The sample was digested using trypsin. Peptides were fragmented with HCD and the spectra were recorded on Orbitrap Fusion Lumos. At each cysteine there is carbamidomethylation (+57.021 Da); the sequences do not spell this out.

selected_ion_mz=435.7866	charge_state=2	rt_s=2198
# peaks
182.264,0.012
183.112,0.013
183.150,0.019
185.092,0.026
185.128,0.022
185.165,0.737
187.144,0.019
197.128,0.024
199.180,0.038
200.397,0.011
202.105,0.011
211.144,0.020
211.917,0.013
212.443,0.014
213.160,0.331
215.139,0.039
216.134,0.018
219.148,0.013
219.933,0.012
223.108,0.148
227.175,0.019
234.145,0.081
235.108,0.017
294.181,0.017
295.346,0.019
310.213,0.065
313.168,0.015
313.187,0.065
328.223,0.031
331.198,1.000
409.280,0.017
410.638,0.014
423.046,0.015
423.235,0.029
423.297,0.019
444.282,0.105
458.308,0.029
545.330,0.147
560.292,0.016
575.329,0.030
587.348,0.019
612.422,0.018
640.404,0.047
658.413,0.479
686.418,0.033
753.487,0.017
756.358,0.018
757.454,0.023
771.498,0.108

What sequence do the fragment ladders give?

With m/z 435.7866 and charge 2+, the precursor has a neutral mass of 869.559 Da.

y series, reading in from the C-terminus, initial value water plus a proton (19.018):
y2 234.145: +215.127 = possibly K + S
y3 331.198: +97.053 = P
y4 444.282: +113.084 = L/I
y5 545.330: +101.048 = T
y6 658.413: +113.083 = L/I
y7 771.498: +113.085 = L/I
From the last y ion to the whole peptide (MH+): 99.07 = V

Combined: VLLTLP<215.127>. These steps give only the mass of each gap. Leu and Ile weigh the same, so both are written L.

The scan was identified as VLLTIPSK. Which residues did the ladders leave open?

SK weighs 215.127, for the gap of 215.127.
The whole peptide comes to 869.559 Da, against 869.559 measured.

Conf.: confident, 99%
Peak identities:
mz,ion
234.15,y2
331.20,y3
444.28,y4
545.33,y5
658.41,y6
771.50,y7
213.16,b2
216.13,y2-H2O
313.19,y3-H2O
640.40,y6-H2O
753.49,y7-H2O
409.28,b4-H2O
185.17,a2
183.15,internal IP-CO
185.09,internal PS
187.14,internal LT-CO
197.13,internal LT-H2O
199.18,internal LL-CO
211.14,internal IP
215.14,internal LT
227.18,internal LL
310.21,internal LLT-H2O
328.22,internal LLT